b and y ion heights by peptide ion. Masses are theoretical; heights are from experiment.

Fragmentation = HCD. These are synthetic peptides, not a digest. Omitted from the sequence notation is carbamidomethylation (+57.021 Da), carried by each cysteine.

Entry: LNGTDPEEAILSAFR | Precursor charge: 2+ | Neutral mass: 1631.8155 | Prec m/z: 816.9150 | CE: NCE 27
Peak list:
175.1190: 0.032 y1
228.1343: 0.197 b2
285.1557: 0.080 b3
322.1874: 0.052 y2
386.2034: 0.052 b4
393.2245: 0.076 y3
480.2565: 0.206 y4
501.2303: 0.307 b5
566.8035: 0.269 y10^2+
593.3406: 0.227 y5
598.2831: 0.005 b6
624.3170: 0.046 y11^2+
674.8408: 0.006 y12^2+
703.3515: 0.035 y13^2+
706.4246: 0.141 y6
727.3257: 0.021 b7
760.3730: 0.063 y14^2+
777.4617: 0.164 y7
856.3683: 0.029 b8
906.5043: 0.112 y8
927.4054: 0.032 b9
1035.5470: 0.052 y9
1040.4895: 0.032 b10
1132.5997: 1.000 y10
1153.5735: 0.018 b11
1240.6056: 0.005 b12
1247.6266: 0.251 y11
1348.6743: 0.059 y12
1405.6958: 0.147 y13
1458.7111: 0.003 b14
1519.7388: 0.010 y14

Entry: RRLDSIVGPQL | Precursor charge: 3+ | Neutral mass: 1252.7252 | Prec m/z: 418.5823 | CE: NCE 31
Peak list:
132.1019: 0.113 y1
271.1639: 0.164 b4^2+
314.6799: 0.154 b5^2+
371.2219: 0.172 b6^2+
420.7561: 0.170 b7^2+
449.2669: 1.000 b8^2+
497.7932: 0.030 b9^2+
513.3031: 0.016 y5
541.3205: 0.018 b4
561.8226: 0.100 b10^2+
741.4366: 0.032 b6
840.5050: 0.012 b7
897.5265: 0.014 b8

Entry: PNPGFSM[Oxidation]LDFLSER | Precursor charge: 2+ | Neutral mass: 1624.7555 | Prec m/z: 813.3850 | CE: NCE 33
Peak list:
175.1190: 0.045 y1
212.1030: 0.304 b2
304.1616: 0.018 y2
309.1557: 0.003 b3
366.1772: 0.026 b4
391.1936: 0.087 y3
504.2776: 0.041 y4
513.2456: 0.019 b5
513.7499: 0.003 y8^2+
557.2659: 0.010 y9^2+
600.2776: 0.003 b6
630.8001: 0.013 y10^2+
651.3461: 0.155 y5
659.3108: 0.005 y11^2+
707.8372: 1.000 y12^2+
764.8586: 0.030 y13^2+
766.3730: 0.109 y6
879.4570: 0.120 y7
975.4241: 0.005 b9
1026.4924: 0.057 y8
1113.5245: 0.141 y9
1260.5929: 0.051 y10
1317.6144: 0.063 y11
1414.6671: 0.114 y12
1528.7101: 0.005 y13

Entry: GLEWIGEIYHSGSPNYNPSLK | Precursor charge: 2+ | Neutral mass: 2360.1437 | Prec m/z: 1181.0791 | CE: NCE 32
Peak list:
147.1128: 0.073 y1
171.1128: 0.220 b2
260.1969: 0.138 y2
300.1554: 0.438 b3
347.2289: 0.073 y3
444.2816: 1.000 y4
486.2347: 0.467 b4
558.3246: 0.243 y5
582.2882: 0.006 y11^2+
599.3188: 0.204 b5
650.8177: 0.064 y12^2+
656.3402: 0.051 b6
721.3879: 0.085 y6
732.3493: 0.031 y13^2+
785.3828: 0.173 b7
788.8914: 0.031 y14^2+
820.8888: 0.007 b15^2+
835.4308: 0.029 y7
853.4127: 0.040 y15^2+
881.9234: 0.156 y16^2+
898.4669: 0.102 b8
902.4205: 0.019 b16^2+
932.4836: 0.358 y8
938.4654: 0.106 y17^2+
959.4420: 0.015 b17^2+
1019.5156: 0.085 y9
1031.5051: 0.121 y18^2+
1061.5303: 0.051 b9
1076.5371: 0.217 y10
1096.0264: 0.043 y19^2+
1108.0264: 0.013 b20^2+
1152.5684: 0.012 y20^2+
1163.5691: 0.366 y11
1198.5891: 0.127 b10
1285.6212: 0.080 b11
1300.6281: 0.314 y12
1342.6426: 0.037 b12
1429.6747: 0.120 b13
1463.6914: 0.301 y13
1576.7754: 0.098 y14
1640.7704: 0.028 b15
1705.8180: 0.031 y15
1762.8395: 0.216 y16
1803.8336: 0.048 b16
1875.9236: 0.045 y17
1917.8766: 0.104 b17

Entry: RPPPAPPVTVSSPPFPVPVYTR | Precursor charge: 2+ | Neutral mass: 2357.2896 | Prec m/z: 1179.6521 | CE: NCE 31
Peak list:
175.1190: 0.819 y1
254.1611: 0.454 b2
439.2299: 0.159 y3
519.3038: 0.464 b5
538.2984: 0.121 y4
635.3511: 0.336 y5
831.4723: 0.186 y7
920.5038: 0.337 y17^2+
1053.0751: 0.478 y20^2+
1101.6016: 1.000 y21^2+
1172.6462: 0.668 y10
1186.6578: 0.603 b12
1527.8318: 0.291 b15
1723.9530: 0.245 b17
1742.9476: 0.133 y16
1840.0004: 0.177 y17

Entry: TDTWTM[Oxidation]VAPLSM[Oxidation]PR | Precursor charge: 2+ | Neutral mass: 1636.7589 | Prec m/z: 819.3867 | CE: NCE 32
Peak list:
175.1190: 0.040 y1
217.0819: 0.166 b2
272.1717: 0.135 y2
318.1296: 0.195 b3
419.2071: 0.073 y3
506.2391: 0.089 y4
605.2566: 0.039 b5
716.3760: 1.000 y6
752.2920: 0.071 b6
787.4131: 0.808 y7
886.4815: 0.331 y8
1033.5168: 0.218 y9
1134.5646: 0.259 y10

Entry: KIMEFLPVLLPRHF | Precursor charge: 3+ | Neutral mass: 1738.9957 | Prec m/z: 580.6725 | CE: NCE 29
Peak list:
166.0863: 0.210 y1
242.1863: 0.034 b2
278.6532: 0.120 y4^2+
303.1452: 0.020 y2
335.1952: 0.078 y5^2+
381.7146: 0.062 b6^2+
391.7372: 0.058 y6^2+
430.2409: 0.223 b7^2+
459.2463: 0.011 y3
479.7751: 0.052 b8^2+
489.7978: 0.393 y8^2+
502.2694: 0.038 b4
536.3172: 0.045 b9^2+
546.3398: 0.012 y9^2+
556.2991: 1.000 y4
592.8592: 0.016 b10^2+
619.8740: 0.014 y10^2+
649.3378: 0.195 b5
669.3831: 0.353 y5
684.3953: 0.022 y11^2+
749.9156: 0.091 y12^2+
762.4219: 0.547 b6
782.4672: 0.432 y6
787.9656: 0.044 b13^2+
806.4576: 0.041 y13^2+
881.5356: 0.102 y7
958.5430: 0.308 b8
978.5883: 0.255 y8
1071.6271: 0.168 b9
1091.6724: 0.013 y9
1184.7112: 0.012 b10

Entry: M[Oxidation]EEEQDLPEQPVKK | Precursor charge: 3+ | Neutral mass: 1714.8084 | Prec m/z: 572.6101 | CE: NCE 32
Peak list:
147.1128: 0.079 y1
236.1681: 0.012 y4^2+
275.2078: 0.081 y2
277.0853: 0.120 b2
374.2762: 0.011 y3
406.1279: 0.133 b3
413.2451: 0.697 y7^2+
469.7871: 0.114 y8^2+
471.3289: 0.276 y4
527.3006: 0.026 y9^2+
535.1705: 0.132 b4
591.3299: 0.024 y10^2+
599.3875: 0.076 y5
655.8512: 0.027 y11^2+
663.2290: 0.073 b5
720.3724: 0.055 y12^2+
728.4301: 0.135 y6
778.2560: 0.447 b6
784.8937: 0.016 y13^2+
825.4828: 1.000 y7
891.3400: 0.041 b7
938.5670: 0.041 y8
1053.5939: 0.037 y9

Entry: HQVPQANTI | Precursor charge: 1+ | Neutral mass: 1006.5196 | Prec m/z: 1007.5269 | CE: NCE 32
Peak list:
266.1248: 0.365 b2
365.1932: 0.582 b3
590.3045: 0.088 b5
643.3409: 1.000 y6
661.3416: 0.103 b6
742.4094: 0.207 y7
775.3846: 0.073 b7
876.4323: 0.063 b8